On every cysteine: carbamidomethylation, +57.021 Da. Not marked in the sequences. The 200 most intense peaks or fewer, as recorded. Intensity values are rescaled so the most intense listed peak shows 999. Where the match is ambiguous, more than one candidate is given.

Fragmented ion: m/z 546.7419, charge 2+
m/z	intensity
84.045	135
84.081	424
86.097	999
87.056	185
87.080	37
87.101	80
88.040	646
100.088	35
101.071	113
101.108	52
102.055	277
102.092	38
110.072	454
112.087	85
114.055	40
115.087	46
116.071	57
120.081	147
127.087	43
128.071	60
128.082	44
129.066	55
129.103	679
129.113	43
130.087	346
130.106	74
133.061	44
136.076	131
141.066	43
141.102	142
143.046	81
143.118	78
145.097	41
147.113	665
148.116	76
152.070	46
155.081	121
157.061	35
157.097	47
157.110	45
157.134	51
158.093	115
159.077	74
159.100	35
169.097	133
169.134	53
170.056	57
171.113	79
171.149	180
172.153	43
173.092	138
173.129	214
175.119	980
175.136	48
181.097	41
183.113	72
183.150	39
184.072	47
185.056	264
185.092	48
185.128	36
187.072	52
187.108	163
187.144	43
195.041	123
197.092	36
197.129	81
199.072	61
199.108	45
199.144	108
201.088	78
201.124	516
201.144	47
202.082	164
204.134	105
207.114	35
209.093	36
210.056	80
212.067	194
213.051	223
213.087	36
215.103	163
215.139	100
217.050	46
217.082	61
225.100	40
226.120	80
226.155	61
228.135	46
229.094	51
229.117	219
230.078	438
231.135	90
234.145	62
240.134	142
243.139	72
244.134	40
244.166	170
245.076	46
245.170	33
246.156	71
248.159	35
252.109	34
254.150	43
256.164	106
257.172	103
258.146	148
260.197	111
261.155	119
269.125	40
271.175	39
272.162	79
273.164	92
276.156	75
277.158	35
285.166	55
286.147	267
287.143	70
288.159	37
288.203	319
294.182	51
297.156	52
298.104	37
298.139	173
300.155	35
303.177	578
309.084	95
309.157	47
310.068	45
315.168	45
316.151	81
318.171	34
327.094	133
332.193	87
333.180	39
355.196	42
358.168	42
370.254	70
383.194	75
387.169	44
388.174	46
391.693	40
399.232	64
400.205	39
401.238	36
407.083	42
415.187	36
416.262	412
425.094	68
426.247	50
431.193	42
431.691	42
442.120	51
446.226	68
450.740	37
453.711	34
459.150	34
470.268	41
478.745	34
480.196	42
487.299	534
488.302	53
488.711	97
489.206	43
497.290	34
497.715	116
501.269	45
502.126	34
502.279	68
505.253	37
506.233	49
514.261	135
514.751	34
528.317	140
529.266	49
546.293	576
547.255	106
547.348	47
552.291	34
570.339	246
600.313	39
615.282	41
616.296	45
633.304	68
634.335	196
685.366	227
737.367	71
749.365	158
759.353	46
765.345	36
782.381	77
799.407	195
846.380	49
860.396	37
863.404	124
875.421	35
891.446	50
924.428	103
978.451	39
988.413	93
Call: DNNDM(ox)ALQR
Estimated confidence: near certain
Theoretical neutral mass: 1091.4666 Da
Bond coverage: 7 of 8
What each peak is: 175.119 (y1) | 303.177 (y2) | 416.262 (y3) | 487.299 (y4) | 634.335 (y5) | 749.365 (y6) | 863.404 (y7) | 230.078 (b2) | 459.150 (b4) | 157.110 (y1-H2O) | 158.093 (y1-NH3) | 285.166 (y2-H2O) | 399.232 (y3-NH3) | 470.268 (y4-NH3) | 570.339 (y5-CH4SO) | 309.157 (y5-NH3(2+)) | 685.366 (y6-CH4SO) | 799.407 (y7-CH4SO) | 846.380 (y7-NH3) | 212.067 (b2-H2O) | 213.051 (b2-NH3) | 327.094 (b3-NH3) | 442.120 (b4-NH3) | 88.040 (a1) | 202.082 (a2) | 84.045 (immonium Q-NH3) | 86.097 (immonium L/I) | 87.056 (immonium N) | 101.071 (immonium Q) | 112.087 (immonium R-NH3) | 129.113 (immonium R) | 87.101 (immonium L/I iso1) | 488.302 (y4 iso1)

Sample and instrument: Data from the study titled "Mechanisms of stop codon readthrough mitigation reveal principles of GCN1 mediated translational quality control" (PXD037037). Species in the dataset: Caenorhabditis elegans and Homo sapiens. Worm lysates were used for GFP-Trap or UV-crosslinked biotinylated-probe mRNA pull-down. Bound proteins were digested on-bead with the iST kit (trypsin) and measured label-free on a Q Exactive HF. The proteins underwent trypsin digestion. For these measurements the instrument was Q Exactive HF and fragmentation was done by HCD.